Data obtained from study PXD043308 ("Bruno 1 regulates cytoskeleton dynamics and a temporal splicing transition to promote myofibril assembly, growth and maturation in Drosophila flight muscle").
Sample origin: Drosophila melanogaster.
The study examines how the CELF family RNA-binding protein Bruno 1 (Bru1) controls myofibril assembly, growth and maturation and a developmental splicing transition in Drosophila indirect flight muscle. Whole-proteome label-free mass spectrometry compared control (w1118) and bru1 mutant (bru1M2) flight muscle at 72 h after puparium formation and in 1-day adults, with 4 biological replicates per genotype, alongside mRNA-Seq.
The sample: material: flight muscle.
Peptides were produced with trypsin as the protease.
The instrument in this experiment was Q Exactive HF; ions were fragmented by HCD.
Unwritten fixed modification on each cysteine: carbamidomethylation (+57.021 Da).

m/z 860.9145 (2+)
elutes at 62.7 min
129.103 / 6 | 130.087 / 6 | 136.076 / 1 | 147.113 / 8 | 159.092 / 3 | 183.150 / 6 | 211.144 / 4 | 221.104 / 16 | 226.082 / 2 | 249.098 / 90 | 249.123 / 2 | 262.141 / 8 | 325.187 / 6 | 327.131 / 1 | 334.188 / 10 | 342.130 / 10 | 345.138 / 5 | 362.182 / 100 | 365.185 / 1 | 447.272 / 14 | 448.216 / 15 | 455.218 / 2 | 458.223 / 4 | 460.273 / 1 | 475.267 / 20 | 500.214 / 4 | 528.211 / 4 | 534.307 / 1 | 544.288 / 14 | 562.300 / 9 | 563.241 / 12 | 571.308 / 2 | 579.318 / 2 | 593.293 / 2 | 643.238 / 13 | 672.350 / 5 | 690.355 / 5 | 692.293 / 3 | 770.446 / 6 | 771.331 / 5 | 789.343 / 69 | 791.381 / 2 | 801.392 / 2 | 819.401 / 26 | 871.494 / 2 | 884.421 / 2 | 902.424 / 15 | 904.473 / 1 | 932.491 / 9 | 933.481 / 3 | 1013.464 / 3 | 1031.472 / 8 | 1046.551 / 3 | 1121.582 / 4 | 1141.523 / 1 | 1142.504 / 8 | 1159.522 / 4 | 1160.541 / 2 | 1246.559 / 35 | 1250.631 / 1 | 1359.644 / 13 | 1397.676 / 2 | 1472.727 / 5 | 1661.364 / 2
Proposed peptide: (pyro)-QHLLSQELPEDWDK - almost certain
Calculated mass: 1719.8104 Da
Mass error: +2.3 ppm
Bond coverage: 12 of 13
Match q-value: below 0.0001
Protein match: Protein disulfide-isomerase (Pdi, P54399)
Position in protein: 353-366
Species: Drosophila melanogaster
Annotated peaks: b3 at 362.182, b2 at 249.098, y6 at 789.343, y10 at 1246.559, b7 at 819.401, b4 at 475.267, a2 at 221.104, y7 at 902.424, y3 at 448.216, a4 at 447.272, b5-H2O at 544.288, y11 at 1359.644, internal-PEDWD at 643.238, y4 at 563.241, internal-PED at 342.130, a3 at 334.188, b5 at 562.300, b8 at 932.491, y1 at 147.113, y9-NH3 at 1142.504, y8 at 1031.472, y2 at 262.141, y1-H2O at 129.103, y1-NH3 at 130.087, internal-LP-CO at 183.150, y6-H2O at 771.331, b6 at 690.355, b6-H2O at 672.350, internal-SQE at 345.138, y12 at 1472.727, internal-LSQE at 458.223, y9 at 1159.522, internal-LP at 211.144, internal-PEDW at 528.211, y8-H2O at 1013.464, imm W at 159.092, y5 at 692.293, y7-H2O at 884.421, b7-H2O at 801.392, internal-LPED at 455.218, internal-SQE-H2O at 327.131, y9-H2O at 1141.523, a5 at 534.307